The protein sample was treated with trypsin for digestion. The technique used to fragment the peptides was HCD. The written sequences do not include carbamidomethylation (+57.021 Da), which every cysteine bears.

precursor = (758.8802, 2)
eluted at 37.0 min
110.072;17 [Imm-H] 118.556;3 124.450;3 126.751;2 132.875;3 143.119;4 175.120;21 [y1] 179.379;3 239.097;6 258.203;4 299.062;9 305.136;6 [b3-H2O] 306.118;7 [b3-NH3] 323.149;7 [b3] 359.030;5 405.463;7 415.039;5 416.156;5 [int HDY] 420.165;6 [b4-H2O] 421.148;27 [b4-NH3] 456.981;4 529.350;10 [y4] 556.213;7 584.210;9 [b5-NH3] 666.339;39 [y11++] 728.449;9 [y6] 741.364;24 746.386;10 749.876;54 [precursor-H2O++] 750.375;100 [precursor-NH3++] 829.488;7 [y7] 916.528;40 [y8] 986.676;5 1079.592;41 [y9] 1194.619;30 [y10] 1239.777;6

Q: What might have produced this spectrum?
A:
#1 QGHDYSTAQQLLR [very high, 99%]

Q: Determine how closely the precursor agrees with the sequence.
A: The mass error is +1.9 ppm, as the calculated m/z is 758.8788.

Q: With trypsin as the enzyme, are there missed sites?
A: No missed cleavages.

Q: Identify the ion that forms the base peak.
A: The peak at m/z 750.375 belongs to precursor-NH3++, i.e. the whole peptide after loss of ammonia.